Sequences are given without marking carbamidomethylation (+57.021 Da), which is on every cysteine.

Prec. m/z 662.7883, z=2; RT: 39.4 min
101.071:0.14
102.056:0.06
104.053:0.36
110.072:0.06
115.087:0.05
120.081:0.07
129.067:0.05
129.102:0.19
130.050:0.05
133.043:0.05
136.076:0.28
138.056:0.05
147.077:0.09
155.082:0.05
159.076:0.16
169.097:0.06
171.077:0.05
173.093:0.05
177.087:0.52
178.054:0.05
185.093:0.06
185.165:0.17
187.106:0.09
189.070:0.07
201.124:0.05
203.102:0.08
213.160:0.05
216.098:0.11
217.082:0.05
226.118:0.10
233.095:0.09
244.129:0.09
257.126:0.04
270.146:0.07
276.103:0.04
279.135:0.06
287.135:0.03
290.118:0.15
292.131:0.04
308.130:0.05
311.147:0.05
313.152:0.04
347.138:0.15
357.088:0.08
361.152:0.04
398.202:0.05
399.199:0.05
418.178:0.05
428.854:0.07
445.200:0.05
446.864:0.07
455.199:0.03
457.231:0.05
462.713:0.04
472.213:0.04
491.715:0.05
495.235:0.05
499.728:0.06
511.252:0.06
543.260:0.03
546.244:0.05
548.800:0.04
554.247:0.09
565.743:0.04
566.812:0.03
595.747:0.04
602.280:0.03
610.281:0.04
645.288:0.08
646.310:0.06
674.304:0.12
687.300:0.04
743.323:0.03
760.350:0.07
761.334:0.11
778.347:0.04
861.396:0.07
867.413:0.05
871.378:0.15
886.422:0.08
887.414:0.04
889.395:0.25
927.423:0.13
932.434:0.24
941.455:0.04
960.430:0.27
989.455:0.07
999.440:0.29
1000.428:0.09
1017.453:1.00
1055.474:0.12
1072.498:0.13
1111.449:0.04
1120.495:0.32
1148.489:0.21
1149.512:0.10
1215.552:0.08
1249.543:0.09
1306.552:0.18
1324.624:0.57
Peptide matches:
1) MGSNRGASQAGMTG: 0.99
PTMs: none | Calculated mass: 1323.5660 Da | Precursor error: -3.0 ppm | Cleavages seen: 10 of 13 | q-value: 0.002 | Source protein: Transgelin (Tagln, P37804) | Species: Mus musculus | Measured neutral mass: 1323.562 Da | Residues the ladder does not order: M1-G2, N4-R5, G6-A7
Identified fragments:
177.087	y2
308.130	y3
189.070	b2
276.103	b3
546.244	b5
674.304	b7
761.334	b8
889.395	b9
445.200	b9^2
960.430	b10
1017.453	b11
1148.489	b12
1249.543	b13
159.076	y2-H2O
290.118	y3-H2O
347.138	y4-H2O
418.178	y5-H2O
743.323	b8-H2O
871.378	b9-H2O
472.213	b10-NH3^2
999.440	b11-H2O
1000.428	b11-NH3
565.743	b12-H2O^2
646.310	a7
861.396	a9
932.434	a10
989.455	a11
1120.495	a12
129.067	internal GA
216.098	internal SQ
233.095	internal MT
257.126	internal QAG
287.135	internal ASQ
361.152	internal AGMT
101.071	imm Q
104.053	imm M

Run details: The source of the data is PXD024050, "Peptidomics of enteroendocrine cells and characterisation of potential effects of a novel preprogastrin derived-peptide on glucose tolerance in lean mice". Organism: Mus musculus. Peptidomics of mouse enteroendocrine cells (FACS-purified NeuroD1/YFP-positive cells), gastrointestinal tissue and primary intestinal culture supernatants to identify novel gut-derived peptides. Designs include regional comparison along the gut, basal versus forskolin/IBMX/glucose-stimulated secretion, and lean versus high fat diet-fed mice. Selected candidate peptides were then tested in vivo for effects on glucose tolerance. Sample preparation did not include digestion with a protease. Instrument of acquisition: Q Exactive.